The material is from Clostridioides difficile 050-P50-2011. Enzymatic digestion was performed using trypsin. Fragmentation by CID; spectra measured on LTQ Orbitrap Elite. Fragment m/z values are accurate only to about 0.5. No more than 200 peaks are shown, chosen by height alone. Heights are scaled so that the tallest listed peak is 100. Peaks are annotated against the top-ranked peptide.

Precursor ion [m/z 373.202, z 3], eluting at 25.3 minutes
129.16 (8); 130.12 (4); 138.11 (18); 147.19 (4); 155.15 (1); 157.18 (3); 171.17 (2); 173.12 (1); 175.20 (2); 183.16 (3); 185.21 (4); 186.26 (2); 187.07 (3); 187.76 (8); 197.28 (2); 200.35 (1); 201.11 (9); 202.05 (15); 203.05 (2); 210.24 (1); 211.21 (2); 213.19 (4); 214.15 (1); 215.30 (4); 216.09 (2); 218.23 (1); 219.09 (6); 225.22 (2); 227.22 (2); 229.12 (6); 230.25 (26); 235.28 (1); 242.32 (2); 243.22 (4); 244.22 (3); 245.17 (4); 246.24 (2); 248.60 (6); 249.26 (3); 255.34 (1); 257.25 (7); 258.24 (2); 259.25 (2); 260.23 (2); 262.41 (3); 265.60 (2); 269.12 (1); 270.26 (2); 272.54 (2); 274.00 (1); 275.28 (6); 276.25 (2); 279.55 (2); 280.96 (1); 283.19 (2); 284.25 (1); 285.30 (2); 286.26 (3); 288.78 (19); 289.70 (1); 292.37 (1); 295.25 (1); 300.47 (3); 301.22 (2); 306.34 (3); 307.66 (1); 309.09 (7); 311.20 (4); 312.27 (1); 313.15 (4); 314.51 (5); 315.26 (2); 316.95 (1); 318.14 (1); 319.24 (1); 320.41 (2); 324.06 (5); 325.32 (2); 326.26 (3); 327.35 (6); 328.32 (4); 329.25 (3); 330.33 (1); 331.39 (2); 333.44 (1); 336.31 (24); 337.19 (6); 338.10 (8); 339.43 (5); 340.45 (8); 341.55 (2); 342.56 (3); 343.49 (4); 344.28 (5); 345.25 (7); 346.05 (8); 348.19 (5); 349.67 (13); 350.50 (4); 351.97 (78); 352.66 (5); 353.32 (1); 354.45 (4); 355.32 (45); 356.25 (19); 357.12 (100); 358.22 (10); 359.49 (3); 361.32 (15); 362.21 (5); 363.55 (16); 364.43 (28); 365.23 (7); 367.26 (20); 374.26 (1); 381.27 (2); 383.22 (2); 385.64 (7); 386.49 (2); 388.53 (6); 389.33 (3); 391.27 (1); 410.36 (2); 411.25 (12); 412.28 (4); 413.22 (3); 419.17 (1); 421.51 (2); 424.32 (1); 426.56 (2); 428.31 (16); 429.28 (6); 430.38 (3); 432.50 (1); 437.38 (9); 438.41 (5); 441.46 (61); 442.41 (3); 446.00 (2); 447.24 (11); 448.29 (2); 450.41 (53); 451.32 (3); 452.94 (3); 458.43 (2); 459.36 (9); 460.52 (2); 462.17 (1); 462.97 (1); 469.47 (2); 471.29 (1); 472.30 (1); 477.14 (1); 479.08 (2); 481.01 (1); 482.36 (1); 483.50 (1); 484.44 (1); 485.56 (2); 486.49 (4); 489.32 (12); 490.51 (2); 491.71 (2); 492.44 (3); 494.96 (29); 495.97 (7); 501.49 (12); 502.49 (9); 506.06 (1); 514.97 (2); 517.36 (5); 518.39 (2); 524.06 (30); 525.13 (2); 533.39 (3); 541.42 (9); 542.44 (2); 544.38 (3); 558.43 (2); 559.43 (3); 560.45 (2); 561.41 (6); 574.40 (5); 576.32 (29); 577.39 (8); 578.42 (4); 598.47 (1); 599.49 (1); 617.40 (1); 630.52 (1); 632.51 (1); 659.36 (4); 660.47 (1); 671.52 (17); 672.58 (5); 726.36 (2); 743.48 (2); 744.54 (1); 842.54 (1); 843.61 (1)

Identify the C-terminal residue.
K = lysine.

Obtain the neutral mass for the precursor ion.
The m/z less the proton mass (1.00728), all multiplied by 3, is 1116.584 Da.

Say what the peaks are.
147.19,y1 +K
275.28,y2 +K
138.11,y2++
459.36,y4 +AI
230.25,y4++
574.40,y5 +D
671.52,y6 +P
336.31,y6++
450.41,y8++ +EV
524.06,y9++ +M(ox)
349.67,y9+++
219.09,b2 +AM(ox)
348.19,b3 +E
447.24,b4 +V
659.36,b6 +PD
201.11,b2-H2O
441.46,y4-H2O or y8-H2O++
367.26,prec-H2O+++
448.29,b4 13C
460.52,y4 13C
660.47,b6 13C
672.58,y6 13C

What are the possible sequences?
AM(ox)EVPDAIKK (prob. 99%)

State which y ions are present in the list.
y1, y2, y4, y5, y6, y8 and y9.

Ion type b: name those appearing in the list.
b2, b3, b4 and b6.

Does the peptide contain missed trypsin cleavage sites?
Count: 1. Location: after K9.

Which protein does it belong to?
Small ribosomal subunit protein uS5 (rpsE, Q18CH3), residues 56 to 65.